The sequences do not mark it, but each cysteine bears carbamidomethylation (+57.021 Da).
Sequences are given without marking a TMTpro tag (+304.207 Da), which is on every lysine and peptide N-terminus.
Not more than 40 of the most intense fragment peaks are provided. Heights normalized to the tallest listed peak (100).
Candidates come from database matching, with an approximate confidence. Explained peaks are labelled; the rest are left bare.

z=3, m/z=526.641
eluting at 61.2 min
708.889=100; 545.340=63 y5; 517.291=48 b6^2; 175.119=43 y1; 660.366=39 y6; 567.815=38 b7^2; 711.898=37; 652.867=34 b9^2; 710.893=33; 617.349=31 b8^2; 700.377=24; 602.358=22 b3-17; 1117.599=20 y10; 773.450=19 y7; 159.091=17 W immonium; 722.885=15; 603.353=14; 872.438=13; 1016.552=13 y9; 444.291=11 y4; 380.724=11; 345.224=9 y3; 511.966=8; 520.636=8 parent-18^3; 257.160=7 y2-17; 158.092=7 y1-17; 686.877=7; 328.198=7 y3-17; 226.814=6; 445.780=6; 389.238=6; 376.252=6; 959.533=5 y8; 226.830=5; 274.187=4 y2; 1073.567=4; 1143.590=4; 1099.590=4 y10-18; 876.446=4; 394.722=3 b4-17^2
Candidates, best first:
  RTGWLDTVAVR | 99%
PTMs: only the fixed ones | Explained intensity: 60% | Bond coverage: 10 of 10 | Measured neutral mass: 1576.901 Da

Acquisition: For digestion, trypsin was used. MS/MS acquired on Orbitrap Fusion Lumos.